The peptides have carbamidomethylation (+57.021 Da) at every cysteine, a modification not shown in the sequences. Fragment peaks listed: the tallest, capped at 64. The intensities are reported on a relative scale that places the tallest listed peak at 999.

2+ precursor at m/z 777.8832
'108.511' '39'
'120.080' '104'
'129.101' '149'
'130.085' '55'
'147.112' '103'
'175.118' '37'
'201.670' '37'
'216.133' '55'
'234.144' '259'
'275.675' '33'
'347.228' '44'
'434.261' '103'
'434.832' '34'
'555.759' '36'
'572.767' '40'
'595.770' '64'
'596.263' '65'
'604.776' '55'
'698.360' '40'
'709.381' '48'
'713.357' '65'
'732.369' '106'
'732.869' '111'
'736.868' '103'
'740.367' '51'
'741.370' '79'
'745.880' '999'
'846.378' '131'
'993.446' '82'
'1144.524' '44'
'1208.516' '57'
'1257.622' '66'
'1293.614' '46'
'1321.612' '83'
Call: M(+15.99)RQGEEVFQSLSK (99%)
PTMs: oxidation on M1
Elemental formula: C65H107N19O23S
Error: +0.7 ppm
Matched intensity: 76%
Source protein: Stalled ribosome sensor GCN1 (GCN1, Q92616)
Position in protein: 2622-2634
Observed mass: 1553.752 Da
Fragment annotation:
120.08 imm(F)
129.10 y1-H2O
130.09 y1-NH3
147.11 y1
216.13 y2-H2O
234.14 y2
347.23 y3
434.26 y4
595.77 b10-H2O++
596.26 b10-NH3++
604.78 b10++
709.38 y6
745.88 p-CH4SO++
846.38 b7
993.45 b8
1144.52 b10-CH4SO
1208.52 b10
1257.62 b11-CH4SO
1293.61 a11
1321.61 b11

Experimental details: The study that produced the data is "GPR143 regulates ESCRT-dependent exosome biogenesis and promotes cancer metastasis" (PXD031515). The sample under study is from Homo sapiens. The instrument in this experiment was Q Exactive.